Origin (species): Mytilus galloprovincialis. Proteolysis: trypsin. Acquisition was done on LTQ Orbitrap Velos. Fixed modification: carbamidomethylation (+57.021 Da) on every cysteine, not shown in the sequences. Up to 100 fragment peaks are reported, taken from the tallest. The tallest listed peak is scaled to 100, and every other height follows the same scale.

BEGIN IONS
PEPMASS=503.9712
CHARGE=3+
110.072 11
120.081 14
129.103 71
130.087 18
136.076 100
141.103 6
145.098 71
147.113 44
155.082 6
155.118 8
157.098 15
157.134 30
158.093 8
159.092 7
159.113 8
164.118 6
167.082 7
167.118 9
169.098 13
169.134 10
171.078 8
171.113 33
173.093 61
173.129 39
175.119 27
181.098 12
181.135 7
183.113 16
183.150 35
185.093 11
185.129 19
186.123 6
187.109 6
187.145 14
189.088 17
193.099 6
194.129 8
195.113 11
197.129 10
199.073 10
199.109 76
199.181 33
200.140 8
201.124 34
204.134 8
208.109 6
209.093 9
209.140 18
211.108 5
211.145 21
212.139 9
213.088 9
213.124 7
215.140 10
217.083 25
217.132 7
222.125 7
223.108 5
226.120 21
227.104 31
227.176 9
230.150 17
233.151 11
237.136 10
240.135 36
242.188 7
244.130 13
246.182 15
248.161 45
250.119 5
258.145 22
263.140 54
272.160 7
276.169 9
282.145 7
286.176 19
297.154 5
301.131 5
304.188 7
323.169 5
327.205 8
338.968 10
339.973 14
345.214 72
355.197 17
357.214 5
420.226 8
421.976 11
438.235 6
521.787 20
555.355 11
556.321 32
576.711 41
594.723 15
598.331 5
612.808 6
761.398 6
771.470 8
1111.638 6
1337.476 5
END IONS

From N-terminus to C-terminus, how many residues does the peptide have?
Peptide length = 14 residues.

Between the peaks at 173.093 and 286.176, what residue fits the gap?
Measured gap 113.083 versus residue mass 113.084: a match to leucine or isoleucine (L/I).

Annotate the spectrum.
mz,ion
147.113,y1 +K
248.161,y2 +T
345.214,y3 +P
555.355,y5 +PL
1111.638,y10
556.321,y10 2+
173.093,b2 +TA
286.176,b3 +I
129.103,y1-H2O
130.087,y1-NH3
230.150,y2-H2O
327.205,y3-H2O
155.082,b2-H2O
145.098,a2
355.197,internal-PEK

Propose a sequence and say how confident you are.
TAIIPEKTTPLPTK (prob. 99%)

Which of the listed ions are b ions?
b2 and b3.

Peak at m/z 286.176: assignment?
Peak at m/z 286.176, assigned b3: the first 3 residues (TAI), charge 1+.